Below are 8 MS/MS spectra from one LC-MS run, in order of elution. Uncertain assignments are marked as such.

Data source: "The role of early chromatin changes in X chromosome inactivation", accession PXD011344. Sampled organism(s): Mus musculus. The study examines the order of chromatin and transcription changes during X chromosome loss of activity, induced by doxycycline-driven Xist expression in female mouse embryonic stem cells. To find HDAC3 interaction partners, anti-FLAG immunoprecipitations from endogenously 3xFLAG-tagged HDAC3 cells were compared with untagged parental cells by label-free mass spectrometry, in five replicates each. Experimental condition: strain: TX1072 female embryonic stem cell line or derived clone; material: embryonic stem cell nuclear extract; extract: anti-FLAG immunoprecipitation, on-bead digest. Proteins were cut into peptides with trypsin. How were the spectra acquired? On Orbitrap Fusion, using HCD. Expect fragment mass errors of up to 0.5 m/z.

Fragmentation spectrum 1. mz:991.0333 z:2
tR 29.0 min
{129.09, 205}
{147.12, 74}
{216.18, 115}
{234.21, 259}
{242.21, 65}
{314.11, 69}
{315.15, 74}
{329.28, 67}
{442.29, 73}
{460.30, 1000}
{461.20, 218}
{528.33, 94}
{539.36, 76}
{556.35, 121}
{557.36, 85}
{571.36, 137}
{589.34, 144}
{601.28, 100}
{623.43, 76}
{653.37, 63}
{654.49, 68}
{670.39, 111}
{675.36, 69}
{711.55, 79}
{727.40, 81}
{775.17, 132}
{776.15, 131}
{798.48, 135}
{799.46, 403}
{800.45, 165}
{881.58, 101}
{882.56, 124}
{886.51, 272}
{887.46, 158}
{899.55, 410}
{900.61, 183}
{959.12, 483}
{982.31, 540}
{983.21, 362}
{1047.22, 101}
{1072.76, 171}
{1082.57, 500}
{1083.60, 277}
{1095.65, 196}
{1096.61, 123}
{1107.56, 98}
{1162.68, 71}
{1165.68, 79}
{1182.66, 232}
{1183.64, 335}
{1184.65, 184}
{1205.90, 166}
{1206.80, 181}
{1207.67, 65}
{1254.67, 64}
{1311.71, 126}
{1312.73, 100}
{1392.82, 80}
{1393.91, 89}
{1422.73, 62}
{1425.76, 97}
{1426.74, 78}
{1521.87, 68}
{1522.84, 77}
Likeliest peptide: KLSQVNGATPVSPIEPESK (prob. 99%)
Modifications: none; Order not fixed by the main ion series: K1-L2, Q4-V5, P10-V11, P13-I14, P16-E17
Peak identities: 460.30 y4+, 982.31 prec-H2O++, 1082.57 y10+, 899.55 b9+, 799.46 y7+, 1183.64 y11+, 1083.60 y10+ isotope, 886.51 y8+, 234.21 y2+, 1182.66 b12+, 461.20 y4+ isotope, 129.09 y1-H2O+, 1095.65 b11+, 1184.65 y11+ isotope, 900.61 b9+ isotope, 800.45 y7+ isotope, 887.46 y8+ isotope, 589.34 y5+, 571.36 y5-H2O+, 798.48 b8+, 1311.71 y13+, 882.56 b9-NH3+, 1096.61 b11+ isotope, 556.35 b5+, 216.18 y2-H2O+, 670.39 b6+, 881.58 b9-H2O+, 1312.73 y13+ isotope, 1425.76 y14+, 528.33 a5+, 727.40 b7+, 1392.82 b14+, 1426.74 y14+ isotope, 1522.84 b15+ isotope, 539.36 b5-NH3+, 147.12 y1+, 442.29 y4-H2O+, 1521.87 b15+, 329.28 b3+, 242.21 b2+, 1254.67 y12+, 653.37 b6-NH3+

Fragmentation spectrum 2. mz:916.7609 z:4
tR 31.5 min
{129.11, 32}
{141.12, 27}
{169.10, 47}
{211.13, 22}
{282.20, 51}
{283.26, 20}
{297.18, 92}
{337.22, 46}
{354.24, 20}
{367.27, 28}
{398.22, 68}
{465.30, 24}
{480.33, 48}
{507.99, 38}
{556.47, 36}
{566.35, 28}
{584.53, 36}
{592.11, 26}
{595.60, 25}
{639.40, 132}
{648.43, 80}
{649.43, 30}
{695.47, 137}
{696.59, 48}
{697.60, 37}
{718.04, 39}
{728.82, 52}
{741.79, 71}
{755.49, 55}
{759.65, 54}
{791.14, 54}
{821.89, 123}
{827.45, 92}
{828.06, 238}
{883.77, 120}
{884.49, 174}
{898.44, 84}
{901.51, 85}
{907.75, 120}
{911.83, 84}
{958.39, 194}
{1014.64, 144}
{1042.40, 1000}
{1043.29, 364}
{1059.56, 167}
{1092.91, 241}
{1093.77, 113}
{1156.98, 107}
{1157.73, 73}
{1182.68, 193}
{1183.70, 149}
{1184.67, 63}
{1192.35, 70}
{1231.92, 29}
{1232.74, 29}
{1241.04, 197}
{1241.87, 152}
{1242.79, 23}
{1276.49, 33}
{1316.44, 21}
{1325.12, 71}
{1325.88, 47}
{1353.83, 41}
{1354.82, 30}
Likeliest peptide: LPAADVKNIIFLVRPRLELMDIIAENVLSEDR selected as M+1 (prob. 20%); or LPAADVKNIIFLVRPRLELMDIIAEN[Deamidated]VLSEDR (prob. 5%)
A deamidated peptide is hard to tell from a heavier isotope of the unmodified one.
Peak identities for the first candidate: 828.06 y21+++, 1241.04 y21++, 1182.68 b11+, 1183.70 b11+ isotope, 1014.64 b18-H2O++ or y9-H2O+, 695.47 b7+, 821.89 y21-H2O+++, 901.51 b24+++, 648.43 b12++, 282.20 b3+, 696.59 b7+ isotope, 211.13 b2+, 1316.44 b23++

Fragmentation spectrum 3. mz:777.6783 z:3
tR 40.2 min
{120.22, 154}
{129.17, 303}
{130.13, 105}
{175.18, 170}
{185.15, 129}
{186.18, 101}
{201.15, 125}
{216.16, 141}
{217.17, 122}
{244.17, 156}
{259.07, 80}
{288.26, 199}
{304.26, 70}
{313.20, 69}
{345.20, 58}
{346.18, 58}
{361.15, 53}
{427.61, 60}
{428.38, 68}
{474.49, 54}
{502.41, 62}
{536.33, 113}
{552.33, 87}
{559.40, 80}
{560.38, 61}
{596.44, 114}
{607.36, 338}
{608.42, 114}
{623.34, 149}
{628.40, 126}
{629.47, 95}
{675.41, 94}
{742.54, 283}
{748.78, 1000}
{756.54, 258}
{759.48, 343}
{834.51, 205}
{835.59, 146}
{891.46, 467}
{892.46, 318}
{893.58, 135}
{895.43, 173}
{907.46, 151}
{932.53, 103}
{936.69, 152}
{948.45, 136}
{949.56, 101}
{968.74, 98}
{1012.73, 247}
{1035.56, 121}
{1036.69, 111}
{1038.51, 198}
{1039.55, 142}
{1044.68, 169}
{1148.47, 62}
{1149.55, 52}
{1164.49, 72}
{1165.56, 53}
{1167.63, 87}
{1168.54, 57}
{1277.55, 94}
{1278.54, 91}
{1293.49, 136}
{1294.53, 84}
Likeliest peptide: KGW[Oxidation]SESEQSEEFGGGIATMER (prob. 65%)
Peak identities: 891.46 y9+, 759.48 y7-H2O+, 607.36 y5+, 892.46 y9+ isotope, 756.54 y14++, 834.51 y8+, 1038.51 y10+, 175.18 y1+, 120.22 immonium F, 1039.55 y10+ isotope, 948.45 b8+, 1293.49 b11+, 1035.56 b9+, 608.42 y5+ isotope, 536.33 y4+, 949.56 b8+ isotope, 1167.63 y11+, 1294.53 b11+ isotope, 1164.49 b10+, 346.18 b6++, 1168.54 y11+ isotope, 1165.56 b10+ isotope

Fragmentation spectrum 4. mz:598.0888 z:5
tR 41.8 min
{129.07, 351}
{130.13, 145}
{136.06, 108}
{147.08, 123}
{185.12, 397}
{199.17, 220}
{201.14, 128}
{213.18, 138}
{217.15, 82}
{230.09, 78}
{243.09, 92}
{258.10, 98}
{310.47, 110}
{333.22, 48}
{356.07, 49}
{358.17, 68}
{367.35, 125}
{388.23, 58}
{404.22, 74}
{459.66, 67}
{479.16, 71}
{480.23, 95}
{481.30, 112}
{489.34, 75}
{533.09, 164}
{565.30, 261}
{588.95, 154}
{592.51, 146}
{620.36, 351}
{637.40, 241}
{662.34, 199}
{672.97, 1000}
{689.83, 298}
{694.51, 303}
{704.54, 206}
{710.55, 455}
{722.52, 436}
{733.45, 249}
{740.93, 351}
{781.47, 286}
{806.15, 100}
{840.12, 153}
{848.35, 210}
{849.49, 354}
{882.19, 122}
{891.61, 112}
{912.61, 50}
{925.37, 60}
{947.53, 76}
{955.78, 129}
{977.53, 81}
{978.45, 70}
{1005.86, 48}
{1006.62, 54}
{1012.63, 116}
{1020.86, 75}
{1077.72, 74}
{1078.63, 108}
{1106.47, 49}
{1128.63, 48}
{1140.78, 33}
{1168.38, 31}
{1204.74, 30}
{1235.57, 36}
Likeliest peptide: VLEVHENLDRQLQDSCEEDLSEKEK selected as M+1 (prob. 98%)
Modifications: none; Order not fixed by the main ion series: V1-L2, E3-V4, E6-N7, L8-C16, S21-E22, K23-E24
Peak identities: 722.52 y18+++, 185.12 a2+, 849.49 y21+++, 129.07 y1-H2O+, 620.36 y5+, 733.45 y6+, 848.35 y7+, 213.18 b2+, 367.35 y6++, 147.08 y1+, 882.19 y22+++ or y15-H2O++, 977.53 y8+, 489.34 y8++, 404.22 y3+, 925.37 y23+++, 1106.47 y9+, 1204.74 y20++

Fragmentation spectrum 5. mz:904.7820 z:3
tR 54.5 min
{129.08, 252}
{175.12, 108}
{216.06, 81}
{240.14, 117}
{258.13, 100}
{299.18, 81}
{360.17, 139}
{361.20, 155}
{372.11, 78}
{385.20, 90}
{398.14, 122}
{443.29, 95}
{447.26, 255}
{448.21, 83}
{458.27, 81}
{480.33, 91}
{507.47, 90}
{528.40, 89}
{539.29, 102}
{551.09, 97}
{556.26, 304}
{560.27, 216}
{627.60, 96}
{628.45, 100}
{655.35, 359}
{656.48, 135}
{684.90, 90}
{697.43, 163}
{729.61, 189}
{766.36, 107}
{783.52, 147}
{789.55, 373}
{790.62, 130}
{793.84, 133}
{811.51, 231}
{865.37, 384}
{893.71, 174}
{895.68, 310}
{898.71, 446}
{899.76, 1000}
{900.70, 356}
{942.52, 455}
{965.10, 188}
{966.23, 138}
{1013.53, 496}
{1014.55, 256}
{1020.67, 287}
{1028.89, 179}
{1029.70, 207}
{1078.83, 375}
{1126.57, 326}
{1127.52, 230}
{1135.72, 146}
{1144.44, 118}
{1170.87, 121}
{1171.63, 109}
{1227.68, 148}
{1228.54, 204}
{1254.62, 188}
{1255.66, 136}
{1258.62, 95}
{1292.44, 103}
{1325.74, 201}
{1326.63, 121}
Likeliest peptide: KENALVQMADASQAQLAMNHLSGQR selected as M+1 (prob. 70%); or KENALVQMADASQAQ[Deamidated]LAMNHLSGQR (prob. 15%); or KENALVQMADASQ[Deamidated]AQLAMNHLSGQR (prob. 5%)
Peak identities for the first candidate: 899.76 y17++, 1013.53 y9+, 942.52 y8+, 898.71 prec-H2O+++, 1078.83 y20++, 655.35 b6+, 1126.57 y10+, 556.26 b5+, 1014.55 y9+ isotope, 447.26 y4+, 811.51 y7+, 1127.52 y10+ isotope, 560.27 y5+, 1325.74 y12+, 729.61 b14++, 965.10 y18++, 1254.62 y11+, 1028.89 y19++, 697.43 y6+, 1227.68 y23++, 783.52 b7+, 360.17 y3+, 1255.66 y11+ isotope, 656.48 b6+ isotope, 1326.63 y12+ isotope, 1170.87 y22++, 240.14 b2-H2O+, 175.12 y1+, 1292.44 y24++, 539.29 b5-NH3+, 258.13 b2+, 443.29 b4+, 1258.62 b12+, 507.47 y9++, 684.90 b13-H2O++, 448.21 y4+ isotope, 372.11 b3+

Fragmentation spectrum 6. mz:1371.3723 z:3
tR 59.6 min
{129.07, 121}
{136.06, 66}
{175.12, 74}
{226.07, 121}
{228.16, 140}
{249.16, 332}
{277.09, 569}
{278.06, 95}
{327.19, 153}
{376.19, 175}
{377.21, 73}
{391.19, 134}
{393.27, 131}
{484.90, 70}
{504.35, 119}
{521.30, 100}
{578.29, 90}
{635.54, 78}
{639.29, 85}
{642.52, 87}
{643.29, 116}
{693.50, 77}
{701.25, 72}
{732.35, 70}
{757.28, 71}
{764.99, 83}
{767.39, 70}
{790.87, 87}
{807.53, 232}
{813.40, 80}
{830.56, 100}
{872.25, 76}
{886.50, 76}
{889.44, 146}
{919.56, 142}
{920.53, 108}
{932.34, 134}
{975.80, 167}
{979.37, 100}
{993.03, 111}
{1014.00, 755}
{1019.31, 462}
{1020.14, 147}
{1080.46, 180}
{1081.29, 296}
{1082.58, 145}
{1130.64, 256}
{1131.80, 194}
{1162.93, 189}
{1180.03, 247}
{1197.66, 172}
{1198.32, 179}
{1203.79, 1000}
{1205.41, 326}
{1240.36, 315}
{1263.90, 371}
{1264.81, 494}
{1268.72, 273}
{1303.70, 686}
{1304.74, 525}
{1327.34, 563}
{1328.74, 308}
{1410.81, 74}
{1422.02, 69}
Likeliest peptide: IYVQPQTPQSQMALPSSEKQPASQVEQPIITQGSSVTK selected as M+1 (prob. 85%)
Modifications: none; Order not fixed by the main ion series: I1-Y2, P5-T7, P8-L14, P15-A22, S23-Q27, P28-I30, T31-Q32, S34-K38
Peak identities: 277.09 b2+, 1263.90 y24++, 249.16 a2+, 1205.41 b22++, 1130.64 y11+, 807.53 y8+, 1131.80 y11+ isotope, 376.19 b3+, 129.07 y1-H2O+, 504.35 b4+, 521.30 y5+, 830.56 b7+, 578.29 y6+, 813.40 b7-NH3+, 136.06 immonium Y

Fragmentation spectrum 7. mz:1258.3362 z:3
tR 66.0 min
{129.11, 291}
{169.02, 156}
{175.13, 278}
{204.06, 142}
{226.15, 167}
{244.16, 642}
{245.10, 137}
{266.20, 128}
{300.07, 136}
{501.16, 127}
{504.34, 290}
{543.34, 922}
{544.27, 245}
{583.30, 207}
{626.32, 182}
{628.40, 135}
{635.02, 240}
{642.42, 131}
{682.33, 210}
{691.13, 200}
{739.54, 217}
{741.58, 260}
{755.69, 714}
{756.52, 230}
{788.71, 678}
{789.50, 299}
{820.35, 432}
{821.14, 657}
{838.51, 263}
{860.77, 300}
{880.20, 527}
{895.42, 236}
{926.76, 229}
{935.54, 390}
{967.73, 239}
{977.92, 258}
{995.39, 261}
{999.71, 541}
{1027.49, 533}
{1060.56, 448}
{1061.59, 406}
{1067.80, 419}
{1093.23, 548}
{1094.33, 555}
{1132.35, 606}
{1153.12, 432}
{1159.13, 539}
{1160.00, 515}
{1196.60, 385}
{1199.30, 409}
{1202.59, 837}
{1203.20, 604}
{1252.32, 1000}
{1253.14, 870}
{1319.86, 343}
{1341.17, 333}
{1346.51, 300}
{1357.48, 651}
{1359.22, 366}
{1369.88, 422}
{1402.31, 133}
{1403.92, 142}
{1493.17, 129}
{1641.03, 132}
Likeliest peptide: RPLHPALNQPGSLQPLSFQNPVYHLNNPVPAMPK selected as M+1 (prob. 80%)
Peak identities: 1252.32 prec-H2O+++, 543.34 y5+, 755.69 b14++, 244.16 y2+, 1132.35 y20++, 1027.49 b9+ or y18++, 1196.60 b22++ or y21++, 860.77 b16++, 1346.51 b24++, 129.11 a1+ or y1-H2O+, 504.34 b4+, 977.92 b18++, 544.27 y5+ isotope, 635.02 b12++, 967.73 y9+, 895.42 b17-H2O++ or b17-NH3++, 739.54 y7+, 583.30 b5-H2O+, 226.15 a2+ or y2-H2O+, 642.42 y6+

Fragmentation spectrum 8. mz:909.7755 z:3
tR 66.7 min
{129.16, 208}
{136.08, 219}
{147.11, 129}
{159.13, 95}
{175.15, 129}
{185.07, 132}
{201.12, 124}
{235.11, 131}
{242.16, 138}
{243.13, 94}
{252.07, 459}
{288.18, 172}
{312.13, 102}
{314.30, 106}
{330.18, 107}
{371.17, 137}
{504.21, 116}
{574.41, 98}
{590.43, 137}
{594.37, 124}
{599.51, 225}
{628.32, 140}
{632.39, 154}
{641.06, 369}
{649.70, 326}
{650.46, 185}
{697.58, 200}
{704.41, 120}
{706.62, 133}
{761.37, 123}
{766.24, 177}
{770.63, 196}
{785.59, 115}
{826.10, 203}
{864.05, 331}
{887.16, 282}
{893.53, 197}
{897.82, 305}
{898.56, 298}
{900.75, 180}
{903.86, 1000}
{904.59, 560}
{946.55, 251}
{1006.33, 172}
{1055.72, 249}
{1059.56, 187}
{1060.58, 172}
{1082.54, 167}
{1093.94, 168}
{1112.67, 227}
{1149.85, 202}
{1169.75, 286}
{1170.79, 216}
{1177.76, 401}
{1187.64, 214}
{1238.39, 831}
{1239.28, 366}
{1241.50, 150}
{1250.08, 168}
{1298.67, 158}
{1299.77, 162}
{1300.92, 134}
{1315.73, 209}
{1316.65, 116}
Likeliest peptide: HNHDLSSYQDTIQQLENELRGTK selected as M+1 (prob. 75%); or HNHDLSSYQDTIQ[Deamidated]QLENELRGTK (prob. 10%)
A deamidated peptide is hard to tell from a heavier isotope of the unmodified one.
Peak identities for the first candidate: 903.86 prec-H2O+++, 1238.39 y21++, 252.07 b2+, 641.06 b11-H2O++, 864.05 y22+++, 649.70 b11++, 1169.75 y20++, 887.16 y15++, 946.55 y8+, 1055.72 y18++, 599.51 b10++, 136.08 immonium Y, 1187.64 y10+, 1315.73 y11+, 129.16 y1-H2O+, 770.63 b13++, 1059.56 y9+, 288.18 y3-NH3+ or y5++, 1082.54 b9+, 1298.67 b11+ or y11-NH3+, 371.17 b3-H2O+, 235.11 b2-NH3+, 147.11 y1+, 594.37 y10++ or b15+++, 761.37 b13-H2O++, 704.41 b6+, 504.21 b4+, 1316.65 y11+ isotope, 574.41 y5+